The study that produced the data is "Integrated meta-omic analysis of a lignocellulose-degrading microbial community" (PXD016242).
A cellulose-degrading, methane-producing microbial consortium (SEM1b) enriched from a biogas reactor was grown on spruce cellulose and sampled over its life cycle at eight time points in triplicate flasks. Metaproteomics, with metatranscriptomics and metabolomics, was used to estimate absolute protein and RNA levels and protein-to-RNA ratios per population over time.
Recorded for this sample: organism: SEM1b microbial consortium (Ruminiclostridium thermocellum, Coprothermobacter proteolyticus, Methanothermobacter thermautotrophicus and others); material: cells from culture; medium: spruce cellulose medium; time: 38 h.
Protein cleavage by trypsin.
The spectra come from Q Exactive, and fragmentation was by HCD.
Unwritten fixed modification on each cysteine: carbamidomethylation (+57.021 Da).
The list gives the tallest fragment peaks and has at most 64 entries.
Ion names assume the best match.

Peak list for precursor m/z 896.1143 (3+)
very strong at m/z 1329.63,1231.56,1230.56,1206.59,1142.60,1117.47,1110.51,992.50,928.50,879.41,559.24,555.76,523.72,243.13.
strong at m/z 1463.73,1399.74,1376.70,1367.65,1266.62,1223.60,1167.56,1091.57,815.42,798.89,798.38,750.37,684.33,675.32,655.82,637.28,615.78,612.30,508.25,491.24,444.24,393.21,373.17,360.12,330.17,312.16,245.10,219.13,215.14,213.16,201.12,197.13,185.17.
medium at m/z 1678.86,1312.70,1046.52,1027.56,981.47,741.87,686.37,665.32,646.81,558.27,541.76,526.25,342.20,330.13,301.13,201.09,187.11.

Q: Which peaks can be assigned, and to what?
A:
y8 992.50
b10^2+ 555.76
y7 879.41
y10 1206.59
b10 1110.51
y10-64 1142.60
EI internal 243.13
y8-64 928.50
y6 750.37
VL internal 213.16
SGID internal 373.17
b3 360.12
y12 1376.70
y5 637.28
y13 1463.73
y4 508.25
b15^2+ iso1 798.89
b11^2+ 612.30
b15^2+ 798.38
EI-28 internal 215.14
y7-64 815.42
EIS internal 330.17
IS internal 201.12
b13^2+ 684.33
y9 1091.57
b11 1223.60
y13-64 1399.74
b2 245.10
b12^2+ 655.82
b13-18^2+ 675.32
EIS-18 internal 312.16
y3 393.21
b13 1367.65
PV internal 197.13
y4-64 444.24
b9^2+ 491.24
VL-28 internal 185.17
VLE internal 342.20
AEE internal 330.13
y6-64 686.37
b9 981.47
b12-18^2+ 646.81
b10-64 1046.52
PVAEE internal 526.25
y12-64 1312.70
y9-64 1027.56
AE internal 201.09

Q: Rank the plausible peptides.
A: M(+15.99)PDPKPVAEEISGIDVLELEDM(+15.99)VK
Confidence: very strong

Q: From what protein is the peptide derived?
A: Fatty acid/phospholipid synthesis protein PlsX (plsX1, B5Y749, Coprothermobacter proteolyticus), residues 317 to 340.